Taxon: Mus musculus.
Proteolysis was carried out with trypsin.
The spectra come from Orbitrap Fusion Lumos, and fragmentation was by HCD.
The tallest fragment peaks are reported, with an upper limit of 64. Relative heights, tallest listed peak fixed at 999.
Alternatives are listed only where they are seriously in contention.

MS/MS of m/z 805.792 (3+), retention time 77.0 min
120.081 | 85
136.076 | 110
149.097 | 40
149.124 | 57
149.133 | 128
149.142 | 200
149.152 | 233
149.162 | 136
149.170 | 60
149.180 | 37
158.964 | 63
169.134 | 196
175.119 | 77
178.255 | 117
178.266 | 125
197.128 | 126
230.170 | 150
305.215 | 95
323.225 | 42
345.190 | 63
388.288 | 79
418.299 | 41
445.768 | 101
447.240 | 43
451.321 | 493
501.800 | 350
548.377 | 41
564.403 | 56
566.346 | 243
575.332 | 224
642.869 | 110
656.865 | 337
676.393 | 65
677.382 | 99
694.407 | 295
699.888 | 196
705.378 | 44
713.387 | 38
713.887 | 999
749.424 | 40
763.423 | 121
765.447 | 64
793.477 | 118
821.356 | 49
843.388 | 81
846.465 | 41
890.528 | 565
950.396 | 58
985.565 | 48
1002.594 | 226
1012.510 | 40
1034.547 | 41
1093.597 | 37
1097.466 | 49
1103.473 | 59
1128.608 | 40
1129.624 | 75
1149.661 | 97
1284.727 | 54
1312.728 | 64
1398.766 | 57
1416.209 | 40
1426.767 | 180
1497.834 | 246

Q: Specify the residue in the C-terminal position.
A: Lysine (K)

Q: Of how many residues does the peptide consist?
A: Length: 15 residues.

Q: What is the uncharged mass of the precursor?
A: 2414.354 Da, where the mass equals 3 times (m/z − 1.00728).

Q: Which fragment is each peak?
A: b9++ 713.887 | y5+ 890.528 | y1+ 451.321 | b6++ 501.800 | b8++ 656.865 | y3+ 694.407 | y2+ 566.346 | b6+ 1002.594 | b7++ 575.332 | internal VP-CO 169.134 | b9+ 1426.767 | internal VP 197.128 | b10++ 763.423 | y4+ 793.477 | Imm-Y 136.076 | y5++ 445.768 | y3-NH3+ 677.382 | b7+ 1149.661 | intact tag 305.215 | Imm-F 120.081 | y3-H2O+ 676.393 | b8+ 1312.728 | a9+ 1398.766 | a8+ 1284.727 | b6-NH3+ 985.565 | b9-NH3++ 705.378

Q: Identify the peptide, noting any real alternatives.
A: [TMTpro]-VRDVLDFYNVPVQDK[TMTpro], probability 0.99

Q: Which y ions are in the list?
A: y1, y2, y3, y4 and y5.